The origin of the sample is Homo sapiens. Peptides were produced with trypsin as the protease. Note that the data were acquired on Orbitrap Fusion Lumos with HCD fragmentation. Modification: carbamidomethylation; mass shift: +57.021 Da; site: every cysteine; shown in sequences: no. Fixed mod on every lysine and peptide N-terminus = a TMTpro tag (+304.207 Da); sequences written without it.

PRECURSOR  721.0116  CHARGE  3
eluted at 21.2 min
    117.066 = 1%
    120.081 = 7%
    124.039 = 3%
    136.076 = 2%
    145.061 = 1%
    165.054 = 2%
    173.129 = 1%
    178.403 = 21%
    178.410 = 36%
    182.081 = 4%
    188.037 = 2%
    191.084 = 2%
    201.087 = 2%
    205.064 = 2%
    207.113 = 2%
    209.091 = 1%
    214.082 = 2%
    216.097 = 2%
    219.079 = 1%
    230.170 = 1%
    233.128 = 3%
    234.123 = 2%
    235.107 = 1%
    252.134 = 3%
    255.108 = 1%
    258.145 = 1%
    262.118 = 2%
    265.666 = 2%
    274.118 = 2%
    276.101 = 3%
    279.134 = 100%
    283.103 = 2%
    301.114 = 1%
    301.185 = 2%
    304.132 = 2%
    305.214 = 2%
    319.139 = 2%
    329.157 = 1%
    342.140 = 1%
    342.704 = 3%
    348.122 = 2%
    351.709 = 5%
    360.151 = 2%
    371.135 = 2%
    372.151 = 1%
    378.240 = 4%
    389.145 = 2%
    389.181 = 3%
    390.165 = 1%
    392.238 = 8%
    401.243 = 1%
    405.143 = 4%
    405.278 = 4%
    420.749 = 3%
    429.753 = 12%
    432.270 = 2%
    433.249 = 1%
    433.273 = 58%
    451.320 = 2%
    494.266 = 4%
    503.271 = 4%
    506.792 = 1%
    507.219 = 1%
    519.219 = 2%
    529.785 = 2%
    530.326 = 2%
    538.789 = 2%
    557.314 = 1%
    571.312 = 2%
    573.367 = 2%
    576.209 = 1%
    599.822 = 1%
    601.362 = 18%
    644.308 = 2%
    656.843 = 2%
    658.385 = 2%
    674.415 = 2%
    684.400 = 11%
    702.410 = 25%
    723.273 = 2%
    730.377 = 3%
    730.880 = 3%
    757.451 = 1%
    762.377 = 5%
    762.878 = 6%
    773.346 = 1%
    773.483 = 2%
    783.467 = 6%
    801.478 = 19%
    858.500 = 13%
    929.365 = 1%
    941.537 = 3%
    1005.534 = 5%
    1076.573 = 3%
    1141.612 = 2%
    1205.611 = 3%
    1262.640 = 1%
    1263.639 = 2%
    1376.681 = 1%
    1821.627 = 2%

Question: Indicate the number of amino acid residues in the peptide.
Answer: Peptide length = 18 residues.

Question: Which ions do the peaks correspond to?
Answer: y1 = 182.081, y2 = 279.134, b1 = 433.273, b2 = 530.326, b3 = 601.362, b4 = 702.410, b5 = 801.478, b6 = 858.500, b7 = 1005.534, b8 = 1076.573, b9 = 1205.611, b10 = 1262.640, b11 = 1376.681, y3-H2O = 389.181, y3-NH3 = 390.165, b4-H2O = 684.400, b5-H2O = 783.467, b7-CH4SO = 941.537, b9-CH4SO = 1141.612, a1 = 405.278, a3 = 573.367, a4 = 674.415, a5 = 773.483, internal-SG-CO = 117.066, internal-SG = 145.061, internal-M[Oxidation]A-CO = 191.084, internal-AE = 201.087, internal-GM[Oxidation] = 205.064, internal-FS-CO = 207.113, internal-SQ = 216.097, internal-M[Oxidation]A = 219.079, internal-NF-CO = 234.123, internal-FS = 235.107, internal-TVG = 258.145, internal-NF = 262.118, internal-GM[Oxidation]A = 276.101, internal-EGN-H2O = 283.103, internal-EGN = 301.114, internal-VGM[Oxidation] = 304.132, internal-GNF = 319.139, internal-M[Oxidation]AE = 348.122, internal-SGSQ = 360.151, internal-AEGN = 372.151, internal-GM[Oxidation]AE = 405.143, F immonium = 120.081, Y immonium = 136.076, intact tag = 305.214, b10 isotope = 1263.639

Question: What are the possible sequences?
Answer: QPATVGM[Oxidation]AEGNFSGSQPY - 0.99